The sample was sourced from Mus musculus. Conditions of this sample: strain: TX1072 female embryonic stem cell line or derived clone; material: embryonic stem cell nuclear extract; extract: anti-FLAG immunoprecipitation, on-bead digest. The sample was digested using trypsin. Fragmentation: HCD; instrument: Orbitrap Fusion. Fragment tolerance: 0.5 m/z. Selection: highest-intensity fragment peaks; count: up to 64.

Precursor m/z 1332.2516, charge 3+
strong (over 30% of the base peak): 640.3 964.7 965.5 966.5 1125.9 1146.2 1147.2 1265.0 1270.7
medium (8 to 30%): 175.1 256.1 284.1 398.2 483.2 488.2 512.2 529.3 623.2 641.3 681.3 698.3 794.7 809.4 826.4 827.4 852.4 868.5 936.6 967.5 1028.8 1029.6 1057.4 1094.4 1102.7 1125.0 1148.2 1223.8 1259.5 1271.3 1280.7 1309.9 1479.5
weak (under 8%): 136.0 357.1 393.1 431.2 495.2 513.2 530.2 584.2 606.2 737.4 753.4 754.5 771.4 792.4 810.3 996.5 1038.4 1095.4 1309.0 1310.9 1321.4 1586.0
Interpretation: DAPWNNQPDPNWNNQFEGPWNNQHEPPPWGGAQR
P(correct): 99%
PTMs: none | Calculated mass: 3993.7381 Da | Precursor error: -1.3 ppm | Intensity explained: 53% | From protein: Calcium homeostasis endoplasmic reticulum protein (Cherp, Q8CGZ0) | Taxon: Mus musculus
Ions assigned: y1 (175.1), a3 (256.1), b3 (284.1), y3-NH3 (357.1), y4 (431.2), y9(2+) (483.2), y5 (488.2), b5 (584.2), b6-NH3 (681.3), b6 (698.3), y13(2+) (737.4), y7-H2O (753.4), y7 (771.4), y14(2+) (794.7), b7-NH3 (809.4), b7-NH3 iso1 (810.3), b7 (826.4), b7 iso1 (827.4), y8 (868.5), y17(2+) (964.7), y9 (965.5), y9 iso1 (966.5), y18(2+) (1028.8), b9 (1038.4), y27(3+) (1057.4), y10 (1094.4), y10 iso1 (1095.4), y19(2+) or b19-H2O(2+) (1102.7), y21(2+) (1223.8), y32(3+) (1270.7), y22(2+) (1280.7), b22-H2O(2+) (1309.9), y25(2+) (1479.5)